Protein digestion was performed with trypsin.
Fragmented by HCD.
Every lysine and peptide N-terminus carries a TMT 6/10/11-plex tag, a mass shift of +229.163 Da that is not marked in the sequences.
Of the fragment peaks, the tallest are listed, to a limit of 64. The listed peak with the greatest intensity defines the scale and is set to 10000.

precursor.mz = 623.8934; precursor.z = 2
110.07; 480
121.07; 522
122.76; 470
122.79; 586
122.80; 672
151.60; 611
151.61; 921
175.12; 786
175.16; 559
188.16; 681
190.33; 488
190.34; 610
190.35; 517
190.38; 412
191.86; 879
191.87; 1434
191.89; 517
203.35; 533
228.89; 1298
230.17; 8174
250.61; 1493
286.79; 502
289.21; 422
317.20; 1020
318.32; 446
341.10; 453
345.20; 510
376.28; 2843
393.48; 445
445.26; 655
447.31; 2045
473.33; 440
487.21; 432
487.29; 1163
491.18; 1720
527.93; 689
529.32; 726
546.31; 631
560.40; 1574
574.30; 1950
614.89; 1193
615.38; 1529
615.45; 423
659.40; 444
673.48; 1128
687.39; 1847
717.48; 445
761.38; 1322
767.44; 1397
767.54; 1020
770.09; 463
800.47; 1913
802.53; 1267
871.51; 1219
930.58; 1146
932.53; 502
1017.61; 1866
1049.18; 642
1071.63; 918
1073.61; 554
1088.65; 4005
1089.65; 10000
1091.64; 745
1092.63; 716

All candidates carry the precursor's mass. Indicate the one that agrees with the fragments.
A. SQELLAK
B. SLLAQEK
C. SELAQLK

A

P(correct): 99%
Peak annotations: 230.17 = whole tag, 376.28 = y1, 447.31 = y2, 574.30 = b3, 800.47 = b5, 687.39 = b4, 560.40 = y3, 615.38 = prec-NH3^2, 802.53 = y5, 871.51 = b6, 614.89 = prec-H2O^2, 930.58 = y6, 673.48 = y4, 317.20 = b1, 445.26 = b2, 546.31 = a3, 659.40 = a4, 289.21 = a1